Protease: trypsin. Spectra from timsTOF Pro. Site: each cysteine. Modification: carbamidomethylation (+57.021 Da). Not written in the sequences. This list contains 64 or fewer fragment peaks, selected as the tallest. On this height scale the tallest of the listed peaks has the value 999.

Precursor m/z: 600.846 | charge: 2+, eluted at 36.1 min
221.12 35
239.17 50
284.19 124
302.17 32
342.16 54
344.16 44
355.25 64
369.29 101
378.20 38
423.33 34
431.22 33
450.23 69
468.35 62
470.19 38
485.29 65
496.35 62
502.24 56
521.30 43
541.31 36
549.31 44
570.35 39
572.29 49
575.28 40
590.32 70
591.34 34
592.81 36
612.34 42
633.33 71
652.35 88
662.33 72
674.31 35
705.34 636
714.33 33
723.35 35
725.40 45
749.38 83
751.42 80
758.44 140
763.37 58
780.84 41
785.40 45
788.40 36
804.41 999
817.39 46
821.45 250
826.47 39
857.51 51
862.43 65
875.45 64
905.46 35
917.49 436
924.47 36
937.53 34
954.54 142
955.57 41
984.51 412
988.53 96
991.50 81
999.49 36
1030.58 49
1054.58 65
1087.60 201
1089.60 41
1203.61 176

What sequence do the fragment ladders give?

The precursor ion (m/z 600.846, charge 2+) has a neutral mass of 1199.677 Da.

y ladder as read from the C-terminus, with water plus a proton (19.018) as the base:
y? 590.32: +571.30 = an open gap
y? 705.34: +115.02 = possibly D
y? 804.41: +99.07 = V
y? 917.49: +113.08 = L/I
y? 1030.58: +113.09 = L/I
y? 1087.60: +57.02 = G
The gap from the last y ion to the whole peptide (MH+) is 113.08, which corresponds to L/I

From the N-terminus, the b series, with one proton (1.007) as its origin:
b? 284.19: +283.18 = an open gap
b? 496.35: +212.16 = a gap, perhaps L/I + V
b? 1054.58: +558.23 = an open gap
Delta mass, final b ion to full peptide (MH+ minus water): 128.09 = K

Given the precursor mass, the b ion at 1054.58 and the y ion at 590.32 break bonds that are 443.21 apart: an open gap

That gives LGLLV(115.02 Da)(443.21 Da)K; these steps do not settle the rest. L is written for L/I.

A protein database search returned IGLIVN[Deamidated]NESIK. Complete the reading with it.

115.02: N[Deamidated], 115.027 by calculation
443.21: NESI, 443.202 by calculation
Whole peptide: calculated 1199.676 Da, measured 1199.677.

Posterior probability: 95%
Peak labels: 590.32 is y5, 705.34 is y6, 804.41 is y7, 917.49 is y8, 1030.58 is y9, 1087.60 is y10, 284.19 is b3, 496.35 is b5, 1054.58 is b10, 924.47 is b9-17, 468.35 is a5